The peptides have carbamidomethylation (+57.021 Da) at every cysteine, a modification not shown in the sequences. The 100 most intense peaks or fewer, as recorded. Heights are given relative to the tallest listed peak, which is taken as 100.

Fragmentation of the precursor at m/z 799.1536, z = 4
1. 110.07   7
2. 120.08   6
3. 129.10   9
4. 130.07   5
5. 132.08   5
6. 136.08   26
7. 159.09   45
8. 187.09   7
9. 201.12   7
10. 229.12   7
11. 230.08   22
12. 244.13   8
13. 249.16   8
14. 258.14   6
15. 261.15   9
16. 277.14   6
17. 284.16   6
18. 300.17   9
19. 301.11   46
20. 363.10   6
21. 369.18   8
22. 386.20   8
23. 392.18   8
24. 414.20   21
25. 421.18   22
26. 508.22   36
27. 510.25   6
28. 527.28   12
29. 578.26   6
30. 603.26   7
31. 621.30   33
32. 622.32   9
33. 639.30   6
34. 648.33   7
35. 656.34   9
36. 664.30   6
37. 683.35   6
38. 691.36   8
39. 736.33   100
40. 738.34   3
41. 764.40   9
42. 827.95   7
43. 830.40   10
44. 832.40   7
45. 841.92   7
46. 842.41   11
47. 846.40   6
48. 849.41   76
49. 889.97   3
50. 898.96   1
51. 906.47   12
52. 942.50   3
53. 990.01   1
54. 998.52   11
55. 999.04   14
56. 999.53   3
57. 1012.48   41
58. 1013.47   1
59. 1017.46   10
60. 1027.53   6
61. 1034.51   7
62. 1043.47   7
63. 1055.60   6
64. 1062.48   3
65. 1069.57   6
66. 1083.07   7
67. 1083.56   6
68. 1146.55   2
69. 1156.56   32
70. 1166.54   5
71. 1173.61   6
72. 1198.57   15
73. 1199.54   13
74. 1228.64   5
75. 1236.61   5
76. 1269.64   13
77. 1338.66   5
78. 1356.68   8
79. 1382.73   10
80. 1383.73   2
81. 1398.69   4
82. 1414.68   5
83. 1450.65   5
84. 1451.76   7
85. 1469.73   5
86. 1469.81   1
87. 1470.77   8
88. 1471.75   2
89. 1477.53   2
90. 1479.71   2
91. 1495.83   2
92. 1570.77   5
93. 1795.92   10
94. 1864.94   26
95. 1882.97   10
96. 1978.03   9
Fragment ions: 110.07 (imm(H)), 120.08 (imm(F)), 129.10 (y1-18), 136.08 (imm(Y)), 159.09 (imm(W)), 201.12 (int. LS), 230.08 (b2), 244.13 (y2-17), 300.17 (int. LW), 301.11 (b3), 386.20 (a4), 392.18 (int. YLD), 414.20 (b4), 421.18 (y3), 508.22 (y4), 510.25 (b5-17), 527.28 (b5), 578.26 (int. WYLD), 621.30 (y5), 639.30 (b6-17), 656.34 (b6), 683.35 (b12-18^2+), 736.33 (y6), 832.40 (y7-17), 841.92 (b15^2+), 849.41 (y7), 906.47 (b8), 990.01 (b18-17^2+), 998.52 (b18^2+), 1012.48 (y8), 1083.07 (b19-17^2+), 1198.57 (y9), 1236.61 (b11), 1269.64 (y21^2+), 1398.69 (y11), 1795.92 (b16), 1864.94 (b17-18), 1882.97 (b17), 1978.03 (b18-18)
Candidates:
1) DNALIELHKDSFEGLLSLWYLDLSCNK	99%
Mods: only the fixed ones; Elemental formula: C144H221N35O45S; Calculated monoisotopic mass: 3192.5802 Da; Precursor mass error: +1.6 ppm; Explained intensity: 66%; Backbone bonds with an ion: 17 of 26; Precursor neutral mass: 3192.585 Da

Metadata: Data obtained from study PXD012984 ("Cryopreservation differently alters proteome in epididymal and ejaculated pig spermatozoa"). Organism of origin: Sus scrofa domesticus. The study compares the proteome of fresh and frozen-thawed boar spermatozoa taken from the cauda epididymis and from the ejaculate of the same boars, which differ in how well they survive freezing. Four sperm sources (fresh and frozen-thawed, epididymal and ejaculated) were quantified by SWATH with three technical replicates each. Sample details: material: spermatozoa. The proteins had been digested by trypsin. Data acquired on TripleTOF 5600.